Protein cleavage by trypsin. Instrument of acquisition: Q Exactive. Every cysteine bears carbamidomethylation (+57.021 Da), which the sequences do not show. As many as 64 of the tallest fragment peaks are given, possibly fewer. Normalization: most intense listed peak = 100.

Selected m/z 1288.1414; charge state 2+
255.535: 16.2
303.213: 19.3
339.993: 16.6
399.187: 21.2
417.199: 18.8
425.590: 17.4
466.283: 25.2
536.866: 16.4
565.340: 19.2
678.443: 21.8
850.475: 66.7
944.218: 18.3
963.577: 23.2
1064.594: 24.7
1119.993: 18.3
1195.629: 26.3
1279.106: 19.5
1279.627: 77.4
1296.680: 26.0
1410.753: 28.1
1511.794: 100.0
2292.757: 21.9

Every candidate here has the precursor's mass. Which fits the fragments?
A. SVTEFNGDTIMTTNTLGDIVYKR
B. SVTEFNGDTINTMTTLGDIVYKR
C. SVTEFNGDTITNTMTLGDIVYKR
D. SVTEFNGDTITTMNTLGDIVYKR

Answer: C

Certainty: confident
Peak assignments: 303.213 -> y2 | 466.283 -> y3 | 565.340 -> y4 | 678.443 -> y5 | 850.475 -> y7 | 963.577 -> y8 | 1064.594 -> y9 | 1195.629 -> y10 | 1296.680 -> y11 | 1410.753 -> y12 | 1511.794 -> y13 | 417.199 -> b4 | 399.187 -> b4-H2O | 1279.627 -> prec-NH3++